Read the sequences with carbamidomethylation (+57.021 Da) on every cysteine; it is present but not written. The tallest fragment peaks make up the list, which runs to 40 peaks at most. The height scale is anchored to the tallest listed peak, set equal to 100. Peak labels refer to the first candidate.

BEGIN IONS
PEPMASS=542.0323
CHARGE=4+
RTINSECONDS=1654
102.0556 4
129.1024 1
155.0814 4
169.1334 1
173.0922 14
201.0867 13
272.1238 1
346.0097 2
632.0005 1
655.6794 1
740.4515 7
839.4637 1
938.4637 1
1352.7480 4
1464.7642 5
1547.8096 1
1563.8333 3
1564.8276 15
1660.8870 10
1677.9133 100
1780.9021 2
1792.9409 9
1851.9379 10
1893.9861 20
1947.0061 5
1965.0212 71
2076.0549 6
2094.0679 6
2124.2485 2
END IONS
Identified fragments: 740.45 is y6, 1352.75 is y11, 1677.91 is y14, 839.46 is y14^2+, 1792.94 is y15, 1893.99 is y16, 632.00 is y16^3+, 1965.02 is y17, 655.68 is y17^3+, 2094.07 is y18, 201.09 is b2, 272.12 is b3, 1464.76 is y12-NH3, 1563.83 is y13-NH3, 1660.89 is y14-NH3, 1947.01 is y17-H2O, 2076.05 is y18-H2O, 173.09 is a2, 102.06 is imm(E)
ID: AEATDPVEQRAQEAPRRQL
Match confidence: 0.90
Elemental formula: C89H149N31O32
Monoisotopic mass: 2164.0985 Da
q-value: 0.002
Source protein: Cholecystokinin (Cck, P09240)
Position in protein: 26-44
Residues the ladder does not order: P6-E8, Q9-E13, A14-L19

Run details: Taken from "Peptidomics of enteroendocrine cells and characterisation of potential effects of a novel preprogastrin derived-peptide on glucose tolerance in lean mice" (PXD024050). Sampled organism(s): Mus musculus. No protease was used to prepare these peptides. The peptides were measured on Q Exactive.